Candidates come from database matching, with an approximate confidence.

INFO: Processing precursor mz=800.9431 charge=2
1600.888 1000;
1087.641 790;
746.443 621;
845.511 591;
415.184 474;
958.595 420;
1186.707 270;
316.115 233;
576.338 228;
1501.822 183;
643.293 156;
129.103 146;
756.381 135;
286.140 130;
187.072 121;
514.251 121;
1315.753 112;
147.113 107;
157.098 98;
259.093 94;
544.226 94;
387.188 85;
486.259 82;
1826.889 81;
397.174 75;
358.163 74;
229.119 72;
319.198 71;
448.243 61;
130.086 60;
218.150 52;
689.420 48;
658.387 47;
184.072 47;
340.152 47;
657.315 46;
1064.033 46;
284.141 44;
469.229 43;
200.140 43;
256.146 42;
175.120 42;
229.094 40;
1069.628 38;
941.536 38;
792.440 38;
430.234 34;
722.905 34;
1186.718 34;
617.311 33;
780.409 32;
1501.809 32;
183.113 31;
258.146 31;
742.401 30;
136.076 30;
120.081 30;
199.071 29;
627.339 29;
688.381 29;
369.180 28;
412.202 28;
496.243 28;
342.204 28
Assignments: 147.113 = y1, 218.150 = y2, 319.198 = y3, 448.243 = y4, 576.338 = y5, 689.420 = y6, 746.443 = y7, 845.511 = y8, 958.595 = y9, 1087.641 = y10, 1186.707 = y11, 1315.753 = y12, 722.905 = y13 2+, 1501.809 = y14, 157.098 = b2, 286.140 = b3, 415.184 = b4, 514.251 = b5, 643.293 = b6, 756.381 = b7, 130.086 = y1-NH3, 200.140 = y2-H2O, 430.234 = y4-H2O, 1069.628 = y10-H2O, 742.401 = y14-H2O 2+, 397.174 = b4-H2O, 496.243 = b5-H2O, 129.103 = a2, 258.146 = a3, 387.188 = a4, 486.259 = a5, 792.440 = precursor-NH3 2+, 1600.888 = precursor, 187.072 = internal-GE, 229.119 = internal-EV, 259.093 = internal-EE, 316.115 = internal-GEE, 340.152 = internal-EEV-H2O, 342.204 = internal-VEI, 358.163 = internal-EEV
Ranked matches:
1. VGEEVEIVGIKETAK [0.99]
Modifications: none
Calculated monoisotopic mass: 1599.8720 Da
Intensity explained: 86%
Observed mass: 1599.872 Da

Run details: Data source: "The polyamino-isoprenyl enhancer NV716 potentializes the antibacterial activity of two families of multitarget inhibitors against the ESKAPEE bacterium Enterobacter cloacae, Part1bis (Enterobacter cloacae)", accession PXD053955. The sample is from Enterobacter cloacae. Sample details: strain: ATCC 23355; material: cell lysate; extract: streptavidin enrichment of click-labelled proteins. For digestion, trypsin was used. Acquisition instrument: Q Exactive Plus. Where isotope peaks gave a fragment's charge, it was converted to its singly charged m/z.